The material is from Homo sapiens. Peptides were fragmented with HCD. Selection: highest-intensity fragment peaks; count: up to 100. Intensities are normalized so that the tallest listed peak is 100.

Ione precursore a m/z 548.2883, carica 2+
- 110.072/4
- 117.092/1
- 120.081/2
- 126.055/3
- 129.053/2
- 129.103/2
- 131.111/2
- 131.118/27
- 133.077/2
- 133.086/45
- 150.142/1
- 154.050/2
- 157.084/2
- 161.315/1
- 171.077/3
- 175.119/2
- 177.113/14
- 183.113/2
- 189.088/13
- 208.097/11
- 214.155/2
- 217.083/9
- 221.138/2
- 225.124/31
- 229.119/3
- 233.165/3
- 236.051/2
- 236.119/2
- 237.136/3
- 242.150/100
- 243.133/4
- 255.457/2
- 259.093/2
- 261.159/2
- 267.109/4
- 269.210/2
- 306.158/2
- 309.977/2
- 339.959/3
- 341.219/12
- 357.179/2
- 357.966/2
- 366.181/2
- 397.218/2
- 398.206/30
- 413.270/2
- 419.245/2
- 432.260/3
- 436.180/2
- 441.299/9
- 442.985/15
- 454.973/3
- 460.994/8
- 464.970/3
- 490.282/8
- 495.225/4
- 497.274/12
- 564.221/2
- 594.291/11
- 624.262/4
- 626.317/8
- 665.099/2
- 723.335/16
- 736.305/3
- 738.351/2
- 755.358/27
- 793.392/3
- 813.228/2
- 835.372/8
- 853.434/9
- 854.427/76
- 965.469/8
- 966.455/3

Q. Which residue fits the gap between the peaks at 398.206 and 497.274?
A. Observed 99.068, residue mass 99.068, matched to valine (V).

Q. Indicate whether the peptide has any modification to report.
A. Yes, modified as follows: deamidation on Q8.

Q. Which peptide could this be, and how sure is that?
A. LQVEEVHQ(deam)L
Confidence: confident, 99%

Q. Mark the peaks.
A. imm(H) (110.072), a2 (214.155), b2-NH3 (225.124), VE internal (229.119), VH internal (237.136), b2 (242.150), y2-H2O (243.133), EE internal (259.093), HQ(deam) internal (267.109), b3 (341.219), QVE internal (357.179), EVH internal (366.181), y3 (398.206), EEVH internal (495.225), y4 (497.274), y5 (626.317), y6 (755.358), y7 (854.427)

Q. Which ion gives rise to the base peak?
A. m/z 242.150 is b2: the first 2 residues (LQ), charge 1+.

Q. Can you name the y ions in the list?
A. y3, y4, y5, y6 and y7.

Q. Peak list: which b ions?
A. b2 and b3.

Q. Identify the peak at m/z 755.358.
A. m/z 755.358 corresponds to y6, i.e. the last 6 residues (EEVHQL), charge 1+.